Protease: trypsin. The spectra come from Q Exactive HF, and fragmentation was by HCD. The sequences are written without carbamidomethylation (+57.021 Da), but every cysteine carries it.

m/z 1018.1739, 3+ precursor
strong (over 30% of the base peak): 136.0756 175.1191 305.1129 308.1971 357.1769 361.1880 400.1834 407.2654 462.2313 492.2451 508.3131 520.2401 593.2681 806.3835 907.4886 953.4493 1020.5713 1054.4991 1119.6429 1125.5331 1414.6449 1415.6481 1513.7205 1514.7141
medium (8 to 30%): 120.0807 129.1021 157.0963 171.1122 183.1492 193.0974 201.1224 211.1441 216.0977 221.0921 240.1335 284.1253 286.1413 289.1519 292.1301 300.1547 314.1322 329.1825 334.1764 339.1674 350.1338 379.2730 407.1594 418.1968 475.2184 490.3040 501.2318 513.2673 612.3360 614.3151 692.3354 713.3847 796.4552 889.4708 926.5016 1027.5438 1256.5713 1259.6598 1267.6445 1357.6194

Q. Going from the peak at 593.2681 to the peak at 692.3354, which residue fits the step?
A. A residue mass of 99.0684, that of valine (V), matches the observed gap of 99.0673.

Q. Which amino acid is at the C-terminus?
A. R (arginine).

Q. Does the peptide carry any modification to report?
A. Nope.

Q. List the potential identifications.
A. ADLGYPPLVTPSSQIVGTMATFNVMTGER
How sure: very high

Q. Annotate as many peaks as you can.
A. 407.2654 [internal PPLV] | 136.0756 [immonium Y] | 1125.5331 [y10] | 508.3131 [internal PPLVT] | 520.2401 [b5] | 1054.4991 [y9] | 175.1191 [y1] | 492.2451 [a5] | 1415.6481 [y13+i] | 1414.6449 [y13] | 593.2681 [y5] | 357.1769 [b4] | 953.4493 [y8] | 806.3835 [y7] | 462.2313 [y4] | 308.1971 [internal PPL] | 361.1880 [y3] | 1514.7141 [y14+i] | 400.1834 [internal PSSQ] | 1513.7205 [y14] | 120.0807 [immonium F] | 1256.5713 [y11] | 513.2673 [internal PSSQI] | 692.3354 [y6] | 286.1413 [internal DLG] | 926.5016 [b9] | 1357.6194 [y12] | 221.0921 [internal GY] | 193.0974 [internal GY-28] | 211.1441 [internal PL] | 612.3360 [internal PSSQIV] | 129.1021 [internal VG-28] | 216.0977 [internal SQ] | 1027.5438 [b10] | 334.1764 [internal LGY] | 183.1492 [internal PL-28] | 157.0963 [internal VG] | 300.1547 [b3] | 329.1825 [a4] | 171.1122 [internal LG] | 339.1674 [b4-18] | 201.1224 [internal VT]

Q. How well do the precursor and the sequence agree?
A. Calc. m/z 1018.1755, error -1.5 ppm.

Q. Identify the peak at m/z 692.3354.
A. m/z 692.3354: y6, the last 6 residues (VMTGER), charge 1+.